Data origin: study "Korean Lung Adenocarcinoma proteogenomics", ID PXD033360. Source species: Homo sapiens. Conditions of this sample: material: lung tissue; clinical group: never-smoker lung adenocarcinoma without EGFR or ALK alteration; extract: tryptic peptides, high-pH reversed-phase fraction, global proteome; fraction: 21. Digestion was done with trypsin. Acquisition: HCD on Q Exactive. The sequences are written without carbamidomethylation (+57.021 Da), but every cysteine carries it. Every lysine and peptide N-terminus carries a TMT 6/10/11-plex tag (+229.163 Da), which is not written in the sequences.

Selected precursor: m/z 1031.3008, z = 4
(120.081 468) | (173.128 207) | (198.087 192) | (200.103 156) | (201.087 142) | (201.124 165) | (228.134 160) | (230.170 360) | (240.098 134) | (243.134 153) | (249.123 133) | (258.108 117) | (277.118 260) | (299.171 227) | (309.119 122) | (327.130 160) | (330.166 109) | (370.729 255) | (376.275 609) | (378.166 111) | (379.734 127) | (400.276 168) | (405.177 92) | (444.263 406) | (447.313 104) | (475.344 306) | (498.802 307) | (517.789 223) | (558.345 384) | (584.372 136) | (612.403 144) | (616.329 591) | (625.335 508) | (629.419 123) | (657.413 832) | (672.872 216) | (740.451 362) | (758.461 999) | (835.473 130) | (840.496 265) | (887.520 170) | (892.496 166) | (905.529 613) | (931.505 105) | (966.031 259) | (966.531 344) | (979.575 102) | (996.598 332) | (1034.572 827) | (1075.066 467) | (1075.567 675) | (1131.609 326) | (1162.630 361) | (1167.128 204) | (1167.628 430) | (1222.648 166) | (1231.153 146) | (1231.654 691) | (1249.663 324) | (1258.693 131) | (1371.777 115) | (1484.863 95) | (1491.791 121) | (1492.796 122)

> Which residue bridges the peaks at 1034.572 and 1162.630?
The match is glutamine (Q): gap 128.058, residue mass 128.059.

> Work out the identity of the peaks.
376.275 → y1 +K
475.344 → y2 +V
612.403 → y3 +H
840.496 → y5 +PM
996.598 → y6 +R
498.802 → y6(2+)
1258.693 → y8 +FD
1371.777 → y9 +L
1484.863 → y10 +L
835.473 → y12(2+) +GQ
892.496 → y13(2+) +N
966.031 → y14(2+) +F
1075.066 → y16(2+) +SM
1131.609 → y17(2+) +I
1167.128 → y18(2+) +A
1231.153 → y19(2+) +Q
1222.648 → y30(3+)
400.276 → b2 +GI
558.345 → b4 +GT
657.413 → b5 +V
758.461 → b6 +T
905.529 → b7 +F
1034.572 → b8 +E
1162.630 → b9 +Q
1249.663 → b10 +S
1491.791 → b12 +IE
979.575 → y6-NH3
740.451 → b6-H2O
887.520 → b7-H2O
1231.654 → b10-H2O
629.419 → a5
173.128 → int. TV-CO
200.103 → int. QA
201.087 → int. EA
201.124 → int. TV
228.134 → int. VQ
240.098 → int. EQ-H2O
243.134 → int. IE
249.123 → int. TF
258.108 → int. EQ
277.118 → int. FE
299.171 → int. AVQ
330.166 → int. SIE
378.166 → int. TFE
405.177 → int. FEQ
120.081 → imm. F
230.170 → intact tag
966.531 → y14(2+)+i
1075.567 → y16(2+)+i
1167.628 → y18(2+)+i
1492.796 → b12+i

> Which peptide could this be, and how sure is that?
GIGTVTFEQSIEAVQAISMFNGQLLFDRPMHVK (prob. 0.99)

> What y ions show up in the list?
y1, y2, y3, y5, y6, y8, y9, y10, y12, y13, y14, y16, y17, y18, y19 and y30.

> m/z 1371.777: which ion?
m/z 1371.777 represents y9, namely the last 9 residues (LFDRPMHVK), charge 1+.

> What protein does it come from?
Heterogeneous nuclear ribonucleoprotein M (HNRNPM, P52272), residues 245 to 277.